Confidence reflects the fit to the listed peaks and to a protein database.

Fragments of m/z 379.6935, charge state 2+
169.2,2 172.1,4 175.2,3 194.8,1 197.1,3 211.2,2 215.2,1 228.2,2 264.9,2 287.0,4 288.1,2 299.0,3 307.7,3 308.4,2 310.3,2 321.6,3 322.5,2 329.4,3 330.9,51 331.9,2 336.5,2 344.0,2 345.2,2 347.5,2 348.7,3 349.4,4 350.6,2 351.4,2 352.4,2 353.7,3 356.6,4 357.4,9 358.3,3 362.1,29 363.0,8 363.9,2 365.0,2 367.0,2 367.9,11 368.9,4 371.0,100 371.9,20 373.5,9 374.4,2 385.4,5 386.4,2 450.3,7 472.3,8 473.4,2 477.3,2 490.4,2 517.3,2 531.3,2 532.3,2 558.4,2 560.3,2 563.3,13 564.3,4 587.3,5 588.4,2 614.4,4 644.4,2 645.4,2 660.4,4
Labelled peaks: 172.1: b2, 175.2: y1, 371.0: p-H2O++, 385.4: y3, 386.4: y3 13C, 472.3: y4, 473.4: y4 13C, 587.3: y5, 588.4: y5 13C, 644.4: y6
Candidate: NGDSPLR
Probability correct: 0.98
Formula: C30H51N11O12 | Mass error: +0.8 ppm | Bonds covered: 5 of 6

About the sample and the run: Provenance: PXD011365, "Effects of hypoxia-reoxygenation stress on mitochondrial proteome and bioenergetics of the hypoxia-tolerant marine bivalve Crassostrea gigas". Organism: Magallana gigas. The protease used was trypsin. Low-resolution MS/MS; allow 0.5 m/z on fragment masses.